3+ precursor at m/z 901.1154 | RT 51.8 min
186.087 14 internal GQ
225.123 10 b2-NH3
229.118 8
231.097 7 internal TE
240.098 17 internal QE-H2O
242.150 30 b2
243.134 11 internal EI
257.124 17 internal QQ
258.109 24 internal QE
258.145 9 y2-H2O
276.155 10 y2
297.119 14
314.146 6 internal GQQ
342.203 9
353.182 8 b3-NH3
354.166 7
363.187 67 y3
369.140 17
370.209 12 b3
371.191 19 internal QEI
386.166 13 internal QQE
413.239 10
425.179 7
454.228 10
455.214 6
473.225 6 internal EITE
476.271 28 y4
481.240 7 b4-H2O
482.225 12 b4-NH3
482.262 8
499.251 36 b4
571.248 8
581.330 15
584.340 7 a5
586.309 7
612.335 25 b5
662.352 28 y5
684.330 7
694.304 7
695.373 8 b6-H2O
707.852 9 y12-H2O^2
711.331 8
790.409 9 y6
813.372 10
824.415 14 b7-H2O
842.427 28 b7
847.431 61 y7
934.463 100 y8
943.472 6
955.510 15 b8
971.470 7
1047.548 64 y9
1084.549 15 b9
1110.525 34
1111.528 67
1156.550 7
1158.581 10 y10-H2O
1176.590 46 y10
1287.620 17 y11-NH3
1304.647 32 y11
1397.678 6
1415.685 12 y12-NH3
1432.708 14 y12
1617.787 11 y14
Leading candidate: IQQEITELEGQQQELSGQWLSEK (high)
Molecular formula: C116H185N31O43 | Theoretical neutral mass: 2700.3243 Da | Error: +0.0 ppm | Matched intensity: 76% | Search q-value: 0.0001 | Organism: Synechocystis sp. | Order not fixed by the main ion series: I1-Q2, T6-E7, G10-Q11, E22-K23

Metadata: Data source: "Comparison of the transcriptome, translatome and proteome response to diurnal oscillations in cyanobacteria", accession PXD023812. Sampled organism(s): Synechocystis sp. PCC 6803 substr. GT-I. Experimental condition: strain: PCC 6803 substrain GT-I; material: cells; medium: BG-11; setting: turbidostat photobioreactor, artificial day-night light regime, 7% CO2. Protein cleavage by trypsin. Instrument: Q Exactive HF, HCD.